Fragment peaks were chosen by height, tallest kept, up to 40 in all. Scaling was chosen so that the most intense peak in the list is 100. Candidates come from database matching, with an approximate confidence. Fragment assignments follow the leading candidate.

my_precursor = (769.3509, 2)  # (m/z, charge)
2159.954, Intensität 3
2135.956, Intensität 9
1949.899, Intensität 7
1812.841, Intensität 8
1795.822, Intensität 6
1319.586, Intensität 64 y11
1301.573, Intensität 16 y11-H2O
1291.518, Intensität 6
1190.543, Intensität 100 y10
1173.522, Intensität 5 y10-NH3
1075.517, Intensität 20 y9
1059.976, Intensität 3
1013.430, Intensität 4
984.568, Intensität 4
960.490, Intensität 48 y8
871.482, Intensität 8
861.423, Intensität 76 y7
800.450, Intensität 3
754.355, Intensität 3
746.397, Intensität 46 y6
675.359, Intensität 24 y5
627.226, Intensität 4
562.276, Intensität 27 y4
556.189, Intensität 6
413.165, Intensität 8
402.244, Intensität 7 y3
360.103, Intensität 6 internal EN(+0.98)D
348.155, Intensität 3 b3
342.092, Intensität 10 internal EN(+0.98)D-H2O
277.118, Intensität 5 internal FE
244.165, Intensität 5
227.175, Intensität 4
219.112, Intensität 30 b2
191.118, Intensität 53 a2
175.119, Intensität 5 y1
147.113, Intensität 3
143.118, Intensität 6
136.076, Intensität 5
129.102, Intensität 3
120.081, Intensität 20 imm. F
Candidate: AFEN(+0.98)DVDALC(+57.02)NLR (99%)
Molecular formula: C64H100N18O24S
Calculated mass: 1536.6879 Da
Protein match: Propionyl-CoA carboxylase beta chain, mitochondrial (PCCB, P05166)
Position in protein: 260-272
Taxon: Homo sapiens
Neutral mass: 1536.687 Da

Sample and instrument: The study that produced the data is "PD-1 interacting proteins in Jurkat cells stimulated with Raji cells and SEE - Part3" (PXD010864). Origin (species): Homo sapiens. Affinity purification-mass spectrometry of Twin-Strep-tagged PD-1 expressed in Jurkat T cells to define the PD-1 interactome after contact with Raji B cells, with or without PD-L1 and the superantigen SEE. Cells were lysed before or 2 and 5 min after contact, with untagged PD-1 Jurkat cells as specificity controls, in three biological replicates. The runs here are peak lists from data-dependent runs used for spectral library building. The sample: strain: Jurkat T cells with Raji B cells; material: cell lysate; extract: Strep-Tactin affinity purification of PD-1 complexes. Peptides were generated by digestion with trypsin. Mass spectrometer: Orbitrap Fusion Lumos. Where isotope peaks gave a fragment's charge, it was converted to its singly charged m/z.